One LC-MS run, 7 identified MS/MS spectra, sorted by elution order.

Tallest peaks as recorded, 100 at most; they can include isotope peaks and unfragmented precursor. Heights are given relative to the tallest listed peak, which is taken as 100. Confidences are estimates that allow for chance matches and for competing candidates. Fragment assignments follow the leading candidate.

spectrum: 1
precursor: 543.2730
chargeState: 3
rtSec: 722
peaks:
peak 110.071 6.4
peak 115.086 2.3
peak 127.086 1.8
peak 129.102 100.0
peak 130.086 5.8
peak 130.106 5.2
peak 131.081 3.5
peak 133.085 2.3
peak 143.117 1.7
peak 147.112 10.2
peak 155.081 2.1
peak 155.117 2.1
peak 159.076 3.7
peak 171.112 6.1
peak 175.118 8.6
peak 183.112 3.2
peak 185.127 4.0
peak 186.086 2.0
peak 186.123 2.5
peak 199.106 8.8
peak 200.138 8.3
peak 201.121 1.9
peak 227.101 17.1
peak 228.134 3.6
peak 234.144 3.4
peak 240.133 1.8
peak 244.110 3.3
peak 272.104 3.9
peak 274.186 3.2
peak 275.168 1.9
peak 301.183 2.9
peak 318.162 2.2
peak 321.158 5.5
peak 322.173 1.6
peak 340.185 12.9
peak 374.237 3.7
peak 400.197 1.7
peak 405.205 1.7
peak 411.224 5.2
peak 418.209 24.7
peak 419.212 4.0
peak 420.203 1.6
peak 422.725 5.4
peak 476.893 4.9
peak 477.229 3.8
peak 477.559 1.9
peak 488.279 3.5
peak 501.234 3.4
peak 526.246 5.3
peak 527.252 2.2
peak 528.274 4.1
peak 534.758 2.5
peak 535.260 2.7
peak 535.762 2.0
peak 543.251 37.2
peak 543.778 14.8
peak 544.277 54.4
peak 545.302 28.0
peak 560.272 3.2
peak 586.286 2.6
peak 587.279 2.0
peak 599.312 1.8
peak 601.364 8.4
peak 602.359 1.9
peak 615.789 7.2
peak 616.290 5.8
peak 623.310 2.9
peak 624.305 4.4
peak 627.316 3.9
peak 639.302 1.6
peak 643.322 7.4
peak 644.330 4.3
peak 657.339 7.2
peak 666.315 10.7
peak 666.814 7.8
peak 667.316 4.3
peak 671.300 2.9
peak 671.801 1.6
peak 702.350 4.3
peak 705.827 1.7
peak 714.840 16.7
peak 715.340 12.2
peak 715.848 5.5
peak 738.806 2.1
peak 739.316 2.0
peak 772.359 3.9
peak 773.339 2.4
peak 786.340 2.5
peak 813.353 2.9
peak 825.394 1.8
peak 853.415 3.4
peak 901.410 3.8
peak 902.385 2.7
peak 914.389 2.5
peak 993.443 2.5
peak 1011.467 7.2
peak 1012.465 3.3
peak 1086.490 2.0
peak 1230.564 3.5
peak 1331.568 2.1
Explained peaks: 147.112 (y1 +K), 321.158 (y2 +C[+71.0371]), 418.209 (y3 +P), 643.322 (y6 +GPA), 772.359 (y7 +E), 901.410 (y8 +E), 587.279 (y11 2+ +SGK), 1230.564 (y12 +G), 615.789 (y12 2+), 666.315 (y13 2+ +T), 714.840 (y14 2+ +P), 476.893 (y14 3+), 200.138 (b2 +AK), 228.134 (b5 2+ +PTG), 599.312 (b7 +SG), 129.102 (y1-H2O), 130.086 (y1-NH3), 400.197 (y3-H2O), 534.758 (y10-H2O 2+), 705.827 (y14-H2O 2+), 183.112 (b2-NH3), 528.274 (int PTGSGK), 130.106 (y1-H2O isotope), 419.212 (y3 isotope), 477.229 (y14 3+ isotope), 477.559 (y14 3+ 2nd isotope), 535.260 (y10-H2O 2+ isotope), 535.762 (y10-H2O 2+ 2nd isotope), 616.290 (y12 2+ isotope), 644.330 (y6 isotope), 666.814 (y13 2+ isotope), 667.316 (y13 2+ 2nd isotope), 715.340 (y14 2+ isotope), 715.848 (y14 2+ 2nd isotope)
Peptide call: AKPTGSGKEEGPAPC[+71.0371]K
Confidence in the match: 90%
Precursor neutral mass: 1626.797 Da

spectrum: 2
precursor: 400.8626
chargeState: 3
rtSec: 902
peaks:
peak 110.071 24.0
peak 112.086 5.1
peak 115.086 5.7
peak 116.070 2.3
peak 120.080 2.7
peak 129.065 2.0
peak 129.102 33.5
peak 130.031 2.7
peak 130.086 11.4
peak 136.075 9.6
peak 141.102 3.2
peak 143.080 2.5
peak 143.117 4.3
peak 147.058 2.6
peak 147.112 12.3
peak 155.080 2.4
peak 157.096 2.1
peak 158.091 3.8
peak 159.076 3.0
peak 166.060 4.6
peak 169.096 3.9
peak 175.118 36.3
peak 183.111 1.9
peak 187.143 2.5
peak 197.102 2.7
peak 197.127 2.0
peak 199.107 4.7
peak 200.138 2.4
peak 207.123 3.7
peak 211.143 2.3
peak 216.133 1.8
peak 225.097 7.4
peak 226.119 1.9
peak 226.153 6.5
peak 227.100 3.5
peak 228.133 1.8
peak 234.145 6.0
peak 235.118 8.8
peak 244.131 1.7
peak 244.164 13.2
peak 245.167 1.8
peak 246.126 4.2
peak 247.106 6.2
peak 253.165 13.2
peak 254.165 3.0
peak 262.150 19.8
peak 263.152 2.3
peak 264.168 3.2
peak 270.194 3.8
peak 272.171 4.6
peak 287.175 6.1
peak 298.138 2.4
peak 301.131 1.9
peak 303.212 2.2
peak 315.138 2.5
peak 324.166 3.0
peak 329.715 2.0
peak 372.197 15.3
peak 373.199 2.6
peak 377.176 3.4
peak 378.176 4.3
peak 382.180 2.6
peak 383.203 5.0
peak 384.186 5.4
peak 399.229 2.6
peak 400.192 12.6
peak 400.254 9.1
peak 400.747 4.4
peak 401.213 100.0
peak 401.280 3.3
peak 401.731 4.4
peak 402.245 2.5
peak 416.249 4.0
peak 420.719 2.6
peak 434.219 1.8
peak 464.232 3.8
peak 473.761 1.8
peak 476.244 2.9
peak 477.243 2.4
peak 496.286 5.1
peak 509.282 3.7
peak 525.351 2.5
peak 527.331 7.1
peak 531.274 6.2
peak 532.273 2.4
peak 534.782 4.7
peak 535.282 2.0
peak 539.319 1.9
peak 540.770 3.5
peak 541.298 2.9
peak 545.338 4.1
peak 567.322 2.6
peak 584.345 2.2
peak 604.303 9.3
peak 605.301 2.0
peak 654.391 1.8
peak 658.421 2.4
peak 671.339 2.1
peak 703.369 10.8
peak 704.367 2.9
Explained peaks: 175.118 (y1 +R), 262.150 (y2 +S), 377.176 (y3 +D), 476.244 (y4 +V), 604.303 (y5 +Q), 703.369 (y6 +V), 420.719 (y7 2+ +H), 464.232 (y8 2+ +S), 158.091 (y1-NH3), 147.058 (a1), 246.126 (a2), 324.166 (int VSH), 110.071 (imm. H), 112.086 (imm. R-NH3), 263.152 (y2 isotope), 605.301 (y5 isotope), 704.367 (y6 isotope)
Peptide call: C[+71.0371]VSHVQVDSR
Confidence in the match: 90%
Precursor neutral mass: 1199.566 Da
Looks chimeric with: LRPEAQPHPSAGPKPAESK (5+, m/z 400.22): 147.112 (y1), 234.145 (y2), 434.219 (y4), 496.286 (b4), 531.274 (y5), 567.322 (b5)

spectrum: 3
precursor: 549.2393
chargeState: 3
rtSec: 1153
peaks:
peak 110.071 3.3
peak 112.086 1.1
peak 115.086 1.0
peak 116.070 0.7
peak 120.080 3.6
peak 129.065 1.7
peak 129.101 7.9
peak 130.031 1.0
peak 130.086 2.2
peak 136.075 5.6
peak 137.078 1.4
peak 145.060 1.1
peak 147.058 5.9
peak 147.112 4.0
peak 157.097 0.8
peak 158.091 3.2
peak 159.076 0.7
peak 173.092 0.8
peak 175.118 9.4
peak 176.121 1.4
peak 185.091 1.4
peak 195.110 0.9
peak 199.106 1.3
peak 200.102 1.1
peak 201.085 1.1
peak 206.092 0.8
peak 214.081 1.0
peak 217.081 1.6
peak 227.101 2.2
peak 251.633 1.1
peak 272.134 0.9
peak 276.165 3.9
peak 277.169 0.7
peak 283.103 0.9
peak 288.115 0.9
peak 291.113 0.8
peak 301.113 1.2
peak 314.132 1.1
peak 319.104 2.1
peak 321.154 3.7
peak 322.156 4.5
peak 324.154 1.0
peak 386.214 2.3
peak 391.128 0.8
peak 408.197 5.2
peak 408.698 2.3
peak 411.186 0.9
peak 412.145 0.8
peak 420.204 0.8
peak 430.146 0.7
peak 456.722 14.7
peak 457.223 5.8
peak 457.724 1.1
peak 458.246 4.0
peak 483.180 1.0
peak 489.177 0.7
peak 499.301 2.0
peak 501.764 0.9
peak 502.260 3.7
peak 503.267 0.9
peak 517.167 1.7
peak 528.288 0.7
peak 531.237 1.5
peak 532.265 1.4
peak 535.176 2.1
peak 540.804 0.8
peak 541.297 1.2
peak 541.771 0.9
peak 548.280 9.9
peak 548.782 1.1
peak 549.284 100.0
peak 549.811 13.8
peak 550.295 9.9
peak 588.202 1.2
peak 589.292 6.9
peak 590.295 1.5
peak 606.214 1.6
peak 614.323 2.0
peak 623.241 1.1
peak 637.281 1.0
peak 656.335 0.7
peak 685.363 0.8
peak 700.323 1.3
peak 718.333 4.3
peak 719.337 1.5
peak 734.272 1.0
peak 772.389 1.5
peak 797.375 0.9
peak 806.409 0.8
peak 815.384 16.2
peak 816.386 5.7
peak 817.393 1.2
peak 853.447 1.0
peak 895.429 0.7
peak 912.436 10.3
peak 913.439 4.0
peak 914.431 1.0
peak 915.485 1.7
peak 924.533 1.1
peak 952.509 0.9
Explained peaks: 175.118 (y1 +R), 276.165 (y2 +T), 502.260 (y4 +PE), 251.633 (y4 2+), 589.292 (y5 +S), 718.333 (y6 +E), 815.384 (y7 +P), 408.197 (y7 2+), 912.436 (y8 +P), 456.722 (y8 2+), 145.060 (b2 +SG), 319.104 (b3 +C[+71.0371]), 535.176 (b5 +SE), 606.214 (b6 +A), 734.272 (b7 +Q), 158.091 (y1-NH3), 700.323 (y6-H2O), 797.375 (y7-H2O), 517.167 (b5-H2O), 588.202 (b6-H2O), 291.113 (a3), 157.097 (int SP-CO), 173.092 (int EA-CO), 185.091 (int SP), 195.110 (int PP), 199.106 (int PE-CO), 200.102 (int AQ), 201.085 (int EA), 217.081 (int SE), 227.101 (int PE), 288.115 (int SEA), 314.132 (int PES), 324.154 (int PPE), 391.128 (int C[+71.0371]SE), 411.186 (int PPES), 637.281 (int PPESPE), 112.086 (imm. R-NH3), 176.121 (y1 isotope), 277.169 (y2 isotope), 408.698 (y7 2+ isotope), 457.223 (y8 2+ isotope), 457.724 (y8 2+ 2nd isotope), 503.267 (y4 isotope), 590.295 (y5 isotope), 719.337 (y6 isotope), 816.386 (y7 isotope), 817.393 (y7 2nd isotope), 913.439 (y8 isotope)
Peptide call: SGC[+71.0371]SEAQPPESPETR
Confidence in the match: 90%
Precursor neutral mass: 1644.696 Da

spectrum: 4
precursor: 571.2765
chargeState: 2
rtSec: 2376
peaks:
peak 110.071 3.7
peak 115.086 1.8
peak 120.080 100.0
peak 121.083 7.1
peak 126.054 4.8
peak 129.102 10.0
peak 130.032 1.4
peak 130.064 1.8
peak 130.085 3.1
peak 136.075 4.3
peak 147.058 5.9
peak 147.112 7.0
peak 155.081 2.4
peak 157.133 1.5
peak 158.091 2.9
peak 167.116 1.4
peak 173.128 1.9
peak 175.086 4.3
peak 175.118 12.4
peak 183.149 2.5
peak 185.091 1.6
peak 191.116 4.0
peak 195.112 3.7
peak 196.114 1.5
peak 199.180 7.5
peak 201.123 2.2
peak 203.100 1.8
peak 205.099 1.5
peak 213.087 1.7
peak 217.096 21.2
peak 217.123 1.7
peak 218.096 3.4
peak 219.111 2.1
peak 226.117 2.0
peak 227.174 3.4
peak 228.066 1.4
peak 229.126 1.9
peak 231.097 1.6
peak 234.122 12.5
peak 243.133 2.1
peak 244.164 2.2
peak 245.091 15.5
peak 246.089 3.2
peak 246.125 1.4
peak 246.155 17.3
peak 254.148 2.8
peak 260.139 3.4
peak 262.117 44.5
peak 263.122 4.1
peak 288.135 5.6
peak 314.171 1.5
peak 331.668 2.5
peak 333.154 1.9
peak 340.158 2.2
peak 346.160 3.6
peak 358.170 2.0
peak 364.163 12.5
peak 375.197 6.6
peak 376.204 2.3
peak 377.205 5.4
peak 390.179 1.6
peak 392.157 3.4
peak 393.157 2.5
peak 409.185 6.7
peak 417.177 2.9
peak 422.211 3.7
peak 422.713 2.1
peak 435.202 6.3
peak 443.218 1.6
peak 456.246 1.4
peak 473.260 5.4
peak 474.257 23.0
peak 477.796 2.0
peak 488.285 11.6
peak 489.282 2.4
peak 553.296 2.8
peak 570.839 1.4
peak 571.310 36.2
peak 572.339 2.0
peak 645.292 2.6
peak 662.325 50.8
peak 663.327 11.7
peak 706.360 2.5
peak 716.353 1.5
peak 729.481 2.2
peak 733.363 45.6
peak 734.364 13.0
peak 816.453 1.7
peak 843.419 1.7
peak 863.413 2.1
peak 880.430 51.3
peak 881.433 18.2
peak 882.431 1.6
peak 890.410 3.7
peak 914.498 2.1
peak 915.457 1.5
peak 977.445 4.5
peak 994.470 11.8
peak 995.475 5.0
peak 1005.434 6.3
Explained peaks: 175.118 (y1 +R), 246.155 (y2 +A), 375.197 (y3 +E), 488.285 (y4 +L), 662.325 (y5 +C[+71.0371]), 331.668 (y5 2+), 733.363 (y6 +A), 880.430 (y7 +F), 994.470 (y8 +N), 262.117 (b2 +FN), 409.185 (b3 +F), 158.091 (y1-NH3), 229.126 (y2-NH3), 358.170 (y3-NH3), 977.445 (y8-NH3), 245.091 (b2-NH3), 392.157 (b3-NH3), 234.122 (a2), 191.116 (int FA-CO), 218.096 (int AC[+71.0371]-CO), 219.111 (int FA), 243.133 (int LE), 246.089 (int AC[+71.0371]), 260.139 (int C[+71.0371]L-CO), 288.135 (int C[+71.0371]L), 314.171 (int LEA), 333.154 (int NFA), 393.157 (int FAC[+71.0371]), 417.177 (int C[+71.0371]LE), 120.080 (imm. F), 121.083 (imm. F isotope), 263.122 (b2 isotope), 376.204 (y3 isotope), 663.327 (y5 isotope), 734.364 (y6 isotope), 881.433 (y7 isotope), 882.431 (y7 2nd isotope), 995.475 (y8 isotope)
Peptide call: FNFAC[+71.0371]LEAR
Confidence in the match: 90%
Precursor neutral mass: 1140.538 Da

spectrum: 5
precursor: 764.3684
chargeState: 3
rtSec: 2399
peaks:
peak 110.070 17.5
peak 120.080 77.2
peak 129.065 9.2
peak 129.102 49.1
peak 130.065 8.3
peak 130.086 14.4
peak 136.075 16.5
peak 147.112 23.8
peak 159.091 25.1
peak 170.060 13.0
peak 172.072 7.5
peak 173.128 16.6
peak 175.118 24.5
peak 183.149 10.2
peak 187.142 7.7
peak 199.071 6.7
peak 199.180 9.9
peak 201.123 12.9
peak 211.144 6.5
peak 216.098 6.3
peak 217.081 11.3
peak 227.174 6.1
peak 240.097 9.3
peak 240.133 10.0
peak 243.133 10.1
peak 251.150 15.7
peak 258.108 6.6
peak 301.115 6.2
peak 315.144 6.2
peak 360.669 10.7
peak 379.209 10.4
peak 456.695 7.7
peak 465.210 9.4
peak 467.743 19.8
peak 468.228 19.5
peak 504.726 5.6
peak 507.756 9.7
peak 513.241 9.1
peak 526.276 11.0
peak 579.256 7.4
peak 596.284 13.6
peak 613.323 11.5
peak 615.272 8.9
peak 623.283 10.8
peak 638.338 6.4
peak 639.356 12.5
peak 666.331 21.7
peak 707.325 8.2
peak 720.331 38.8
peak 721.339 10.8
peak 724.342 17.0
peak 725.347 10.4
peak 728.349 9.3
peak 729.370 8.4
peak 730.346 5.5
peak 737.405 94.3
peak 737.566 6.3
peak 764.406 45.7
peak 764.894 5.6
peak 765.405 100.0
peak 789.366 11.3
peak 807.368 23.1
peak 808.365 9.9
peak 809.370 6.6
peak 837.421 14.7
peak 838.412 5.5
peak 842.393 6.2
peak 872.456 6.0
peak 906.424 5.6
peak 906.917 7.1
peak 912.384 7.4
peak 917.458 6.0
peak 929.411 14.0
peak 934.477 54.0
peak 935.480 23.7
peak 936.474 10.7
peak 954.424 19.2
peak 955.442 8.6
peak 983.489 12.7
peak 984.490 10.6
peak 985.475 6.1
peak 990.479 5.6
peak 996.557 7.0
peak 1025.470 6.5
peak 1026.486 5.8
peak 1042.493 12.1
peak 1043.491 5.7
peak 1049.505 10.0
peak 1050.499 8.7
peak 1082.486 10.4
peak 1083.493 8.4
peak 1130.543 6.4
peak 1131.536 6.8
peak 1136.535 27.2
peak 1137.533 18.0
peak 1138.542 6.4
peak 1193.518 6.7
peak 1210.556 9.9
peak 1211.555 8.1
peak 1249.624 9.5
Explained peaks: 147.112 (y1 +K), 468.228 (y3 +C[+71.0371]F), 596.284 (y4 +Q), 724.342 (y5 +Q), 837.421 (y6 +L), 934.477 (y7 +P), 467.743 (y7 2+), 1049.505 (y8 +D), 1136.535 (y9 +S), 1249.624 (y10 +I), 315.144 (b2 +WQ), 929.411 (b7), 465.210 (b7 2+), 1042.493 (b8 +L), 129.102 (y1-H2O), 130.086 (y1-NH3), 579.256 (y4-NH3), 917.458 (y7-NH3), 912.384 (b7-NH3), 456.695 (b7-NH3 2+), 1025.470 (b8-NH3), 513.241 (b8-NH3 2+), 120.080 (imm. F), 159.091 (imm. W), 725.347 (y5 isotope), 935.480 (y7 isotope), 1043.491 (b8 isotope), 1050.499 (y8 isotope), 1137.533 (y9 isotope), 1138.542 (y9 2nd isotope)
Peptide call: WQKNDQELISDPLQQC[+71.0371]FK
Confidence in the match: 90%
Precursor neutral mass: 2290.083 Da

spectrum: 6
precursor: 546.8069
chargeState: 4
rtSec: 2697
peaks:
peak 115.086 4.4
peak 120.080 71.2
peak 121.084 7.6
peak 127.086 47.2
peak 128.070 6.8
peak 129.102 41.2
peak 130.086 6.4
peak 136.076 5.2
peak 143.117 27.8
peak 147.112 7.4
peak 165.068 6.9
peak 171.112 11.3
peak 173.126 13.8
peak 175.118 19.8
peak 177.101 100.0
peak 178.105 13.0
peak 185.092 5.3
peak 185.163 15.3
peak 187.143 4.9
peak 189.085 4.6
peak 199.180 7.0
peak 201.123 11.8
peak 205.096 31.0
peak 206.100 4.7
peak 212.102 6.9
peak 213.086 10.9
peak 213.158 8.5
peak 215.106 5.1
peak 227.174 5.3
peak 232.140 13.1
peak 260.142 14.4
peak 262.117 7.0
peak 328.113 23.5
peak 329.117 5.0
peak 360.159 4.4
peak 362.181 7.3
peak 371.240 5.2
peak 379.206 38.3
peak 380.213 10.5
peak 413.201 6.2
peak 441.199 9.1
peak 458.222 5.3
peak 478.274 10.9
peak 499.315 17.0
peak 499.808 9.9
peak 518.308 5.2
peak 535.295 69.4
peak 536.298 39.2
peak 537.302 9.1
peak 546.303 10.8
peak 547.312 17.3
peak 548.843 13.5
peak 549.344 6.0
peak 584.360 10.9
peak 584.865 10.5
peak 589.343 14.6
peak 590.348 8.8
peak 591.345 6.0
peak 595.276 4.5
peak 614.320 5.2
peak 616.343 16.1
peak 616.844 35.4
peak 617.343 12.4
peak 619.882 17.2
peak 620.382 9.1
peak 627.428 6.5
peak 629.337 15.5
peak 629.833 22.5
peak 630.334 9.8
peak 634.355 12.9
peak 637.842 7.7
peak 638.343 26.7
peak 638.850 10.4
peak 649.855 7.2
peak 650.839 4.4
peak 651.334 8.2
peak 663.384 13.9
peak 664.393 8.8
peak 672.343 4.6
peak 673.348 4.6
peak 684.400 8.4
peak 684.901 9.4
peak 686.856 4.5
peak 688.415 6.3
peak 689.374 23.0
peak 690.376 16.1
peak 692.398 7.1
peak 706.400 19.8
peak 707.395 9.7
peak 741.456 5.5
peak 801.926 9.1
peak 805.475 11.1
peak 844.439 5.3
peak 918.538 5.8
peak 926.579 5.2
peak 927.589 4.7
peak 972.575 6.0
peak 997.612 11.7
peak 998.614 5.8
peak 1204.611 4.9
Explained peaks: 175.118 (y1 +R), 371.240 (y3 +PV), 627.428 (y5 +KK), 926.579 (y8 +DAL), 997.612 (y9 +A), 499.315 (y9 2+), 548.843 (y10 2+ +V), 584.360 (y11 2+ +A), 619.882 (y12 2+ +A), 684.400 (y13 2+ +E), 213.158 (b2 +VL), 185.163 (a2), 549.344 (y10 2+ isotope), 584.865 (y11 2+ isotope), 620.382 (y12 2+ isotope), 684.901 (y13 2+ isotope), 927.589 (y8 isotope), 998.614 (y9 isotope)
Peptide call: VLSTSTDLEAAVADALKKPVR
Confidence in the match: 90%
Elemental formula: C95H166N26O32 | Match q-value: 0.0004 | Precursor neutral mass: 2183.198 Da

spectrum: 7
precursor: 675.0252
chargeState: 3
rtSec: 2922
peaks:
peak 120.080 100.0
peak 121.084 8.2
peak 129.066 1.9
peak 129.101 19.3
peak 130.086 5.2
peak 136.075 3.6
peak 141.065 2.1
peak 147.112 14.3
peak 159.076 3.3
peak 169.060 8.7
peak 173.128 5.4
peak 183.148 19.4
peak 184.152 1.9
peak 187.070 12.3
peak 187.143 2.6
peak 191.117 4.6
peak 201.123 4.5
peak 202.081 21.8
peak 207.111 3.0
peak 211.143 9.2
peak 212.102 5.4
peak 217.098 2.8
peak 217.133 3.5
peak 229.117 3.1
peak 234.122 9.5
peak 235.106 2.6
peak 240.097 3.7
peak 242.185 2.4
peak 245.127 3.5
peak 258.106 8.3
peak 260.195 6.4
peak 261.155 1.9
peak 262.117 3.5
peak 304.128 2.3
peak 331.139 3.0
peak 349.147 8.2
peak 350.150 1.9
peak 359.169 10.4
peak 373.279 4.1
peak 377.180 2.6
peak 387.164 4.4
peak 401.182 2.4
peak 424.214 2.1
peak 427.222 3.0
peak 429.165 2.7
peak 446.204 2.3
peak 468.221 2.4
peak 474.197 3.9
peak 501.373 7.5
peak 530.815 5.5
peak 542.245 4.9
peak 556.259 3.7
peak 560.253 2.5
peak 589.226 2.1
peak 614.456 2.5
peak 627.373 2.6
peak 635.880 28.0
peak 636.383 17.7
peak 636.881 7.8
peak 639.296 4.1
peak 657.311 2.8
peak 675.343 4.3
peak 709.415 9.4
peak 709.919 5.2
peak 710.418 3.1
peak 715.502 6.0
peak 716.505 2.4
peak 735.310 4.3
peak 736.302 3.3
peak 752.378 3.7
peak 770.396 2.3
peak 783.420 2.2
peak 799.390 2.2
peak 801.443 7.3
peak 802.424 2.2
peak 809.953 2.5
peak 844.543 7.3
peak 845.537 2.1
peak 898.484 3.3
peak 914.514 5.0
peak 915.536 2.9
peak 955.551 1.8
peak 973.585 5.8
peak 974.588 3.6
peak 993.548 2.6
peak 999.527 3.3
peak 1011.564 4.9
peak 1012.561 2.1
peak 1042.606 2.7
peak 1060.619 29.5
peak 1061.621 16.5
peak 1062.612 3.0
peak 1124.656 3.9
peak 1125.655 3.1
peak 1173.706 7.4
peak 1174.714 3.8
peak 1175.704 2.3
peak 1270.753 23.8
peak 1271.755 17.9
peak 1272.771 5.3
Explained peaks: 147.112 (y1 +K), 260.195 (y2 +L), 373.279 (y3 +L), 187.143 (y3 2+), 501.373 (y4 +K), 614.456 (y5 +I), 715.502 (y6 +T), 844.543 (y7 +E), 973.585 (y8 +E), 1060.619 (y9 +S), 530.815 (y9 2+), 1173.706 (y10 +I), 1270.753 (y11 +P), 635.880 (y11 2+), 709.415 (y12 2+ +F), 809.953 (y14 2+ +SN), 187.070 (b2 +EG), 258.106 (b3 +A), 129.101 (y1-H2O), 130.086 (y1-NH3), 242.185 (y2-H2O), 1042.606 (y9-H2O), 627.373 (y11-NH3 2+), 801.443 (y14-NH3 2+), 169.060 (b2-H2O), 240.097 (b3-H2O), 387.164 (b4-H2O), 474.197 (b5-H2O), 589.226 (b6-NH3), 735.310 (b7-H2O), 159.076 (a2), 129.066 (int GA), 173.128 (int IS-CO), 183.148 (int PI-CO), 201.123 (int IS), 202.081 (int SN), 207.111 (int FS-CO), 211.143 (int PI), 217.133 (int FP-CO), 234.122 (int NF-CO), 235.106 (int FS), 245.127 (int FP), 262.117 (int NF), 331.139 (int FSN-H2O), 349.147 (int FSN), 359.169 (int NFP), 446.204 (int SNFP), 556.259 (int PISEE), 120.080 (imm. F), 121.084 (imm. F isotope), 184.152 (int PI-CO isotope), 350.150 (int FSN isotope), 636.383 (y11 2+ isotope), 636.881 (y11 2+ 2nd isotope), 709.919 (y12 2+ isotope), 710.418 (y12 2+ 2nd isotope), 716.505 (y6 isotope), 974.588 (y8 isotope), 1061.621 (y9 isotope), 1174.714 (y10 isotope), 1271.755 (y11 isotope)
Peptide call: EGAFSNFPISEETIKLLK
Confidence in the match: 99%
Elemental formula: C93H147N21O29 | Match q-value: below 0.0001 | Precursor neutral mass: 2022.054 Da

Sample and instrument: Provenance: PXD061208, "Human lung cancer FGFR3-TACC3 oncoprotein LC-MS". The biological source of the sample is Homo sapiens. The sample: strain: A549; material: cell lysate immunoprecipitate; extract: anti-FLAG immunoprecipitation. The proteins underwent trypsin digestion. Note that the data were acquired on Orbitrap Exploris 480 with HCD fragmentation.